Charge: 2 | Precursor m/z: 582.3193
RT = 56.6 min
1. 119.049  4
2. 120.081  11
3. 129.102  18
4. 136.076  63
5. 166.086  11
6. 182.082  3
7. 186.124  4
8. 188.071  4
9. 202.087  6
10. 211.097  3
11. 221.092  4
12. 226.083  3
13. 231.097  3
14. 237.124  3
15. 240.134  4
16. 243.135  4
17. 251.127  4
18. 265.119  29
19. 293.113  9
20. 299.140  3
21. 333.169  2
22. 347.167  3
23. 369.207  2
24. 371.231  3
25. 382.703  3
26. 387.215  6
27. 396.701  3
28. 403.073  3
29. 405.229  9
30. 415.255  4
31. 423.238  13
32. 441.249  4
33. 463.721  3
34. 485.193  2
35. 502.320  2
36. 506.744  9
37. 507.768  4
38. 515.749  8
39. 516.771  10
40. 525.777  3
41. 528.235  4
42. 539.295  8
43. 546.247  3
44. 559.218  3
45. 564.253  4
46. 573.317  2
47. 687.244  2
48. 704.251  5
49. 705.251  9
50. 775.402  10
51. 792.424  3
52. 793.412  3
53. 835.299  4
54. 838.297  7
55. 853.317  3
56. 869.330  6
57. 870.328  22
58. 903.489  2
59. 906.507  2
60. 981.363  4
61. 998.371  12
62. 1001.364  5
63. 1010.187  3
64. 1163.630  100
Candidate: KEIEFQKEL - fairly high
Mods: none | Elemental formula: C53H86N12O17 | Theoretical neutral mass: 1162.6234 Da | Error: +0.6 ppm | Intensity explained: 30% | Backbone bonds with an ion: 5 of 8 | Source protein: Centromere-associated protein E (CENPE, Q02224) | Residues: 2126-2134
Matched peaks:
* 120.081 = F immonium
* 240.134 = b2-H2O
* 243.135 = y2-H2O
* 371.231 = b3
* 507.768 = b8-H2O++
* 516.771 = b8++
* 573.317 = precursor-H2O++
* 775.402 = b6
* 793.412 = y6
* 903.489 = b7
* 906.507 = y7
* 1163.630 = precursor

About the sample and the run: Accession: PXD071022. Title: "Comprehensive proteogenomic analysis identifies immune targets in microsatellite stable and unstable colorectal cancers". The sample analysed here came from Homo sapiens. The sample: material: primary tumor tissue (sigmoid colon); clinical group: colon adenocarcinoma; extract: HLA class I peptides (W6/32 immunoprecipitation). The peptides went into the measurement without being digested by a protease. Instrument | Orbitrap Ascend.